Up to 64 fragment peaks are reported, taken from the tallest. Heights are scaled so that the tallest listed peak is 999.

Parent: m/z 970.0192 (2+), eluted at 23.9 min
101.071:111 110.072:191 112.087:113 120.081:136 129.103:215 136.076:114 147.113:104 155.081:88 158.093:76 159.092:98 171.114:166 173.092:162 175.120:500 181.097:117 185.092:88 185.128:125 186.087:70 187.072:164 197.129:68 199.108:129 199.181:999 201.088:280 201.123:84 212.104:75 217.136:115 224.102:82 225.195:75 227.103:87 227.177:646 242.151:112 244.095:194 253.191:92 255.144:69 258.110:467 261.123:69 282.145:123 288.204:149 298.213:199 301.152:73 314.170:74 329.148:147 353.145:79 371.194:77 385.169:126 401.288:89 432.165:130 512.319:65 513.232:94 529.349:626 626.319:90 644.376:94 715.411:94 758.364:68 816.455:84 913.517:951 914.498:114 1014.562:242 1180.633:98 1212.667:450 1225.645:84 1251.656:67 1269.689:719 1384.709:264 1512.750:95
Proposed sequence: LIAEGAN(deam)GPTTPTADQILR
Probability correct: 99%
Modifications: deamidation on N7
Molecular formula: C83H139N23O30
Calculated mass: 1938.0058 Da
Precursor error: +9.3 ppm
Explained intensity: 77%
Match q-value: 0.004
Measured neutral mass: 1938.024 Da
Order taken from the database: G5-A6, P9-T10
Annotated peaks:
101.071 111 imm Q
110.072 191 none
112.087 113 imm R-NH3
120.081 136 none
129.103 215 none
136.076 114 none
147.113 104 none
155.081 88 int(GP)
158.093 76 y1-NH3+
159.092 98 none
171.114 166 int(PT-CO)
173.092 162 int(TA)
175.120 500 y1+
181.097 117 int(PT-H2O)
185.092 88 none
185.128 125 int(IA)
186.087 70 none
187.072 164 int(EG)
197.129 68 none
199.108 129 int(PT)
199.181 999 a2+
201.088 280 int(AE)
201.123 84 none
212.104 75 none
217.136 115 none
224.102 82 none
225.195 75 none
227.103 87 none
227.177 646 b2+
242.151 112 int(QI)
244.095 194 int(DQ)
253.191 92 none
255.144 69 none
258.110 467 int(AEG)
261.123 69 none
282.145 123 none
288.204 149 y2+
298.213 199 b3+
301.152 73 none
314.170 74 int(IAE)
329.148 147 int(AEGA)
353.145 79 none
371.194 77 int(IAEG)
385.169 126 none
401.288 89 y3+
432.165 130 none
512.319 65 y4-NH3+
513.232 94 int(PTADQ)
529.349 626 y4+
626.319 90 int(PTADQI)
644.376 94 y5+
715.411 94 y6+
758.364 68 none
816.455 84 y7+
913.517 951 y8+
914.498 114 none
1014.562 242 y9+
1180.633 98 none
1212.667 450 y11+
1225.645 84 none
1251.656 67 y12-H2O+
1269.689 719 y12+
1384.709 264 y13+
1512.750 95 y15+

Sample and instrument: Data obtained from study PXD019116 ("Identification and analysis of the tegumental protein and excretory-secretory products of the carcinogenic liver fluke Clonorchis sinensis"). The study's record names Rattus norvegicus and Clonorchis sinensis. The peptides come from proteins digested with trypsin. Data acquired on LTQ Orbitrap Elite.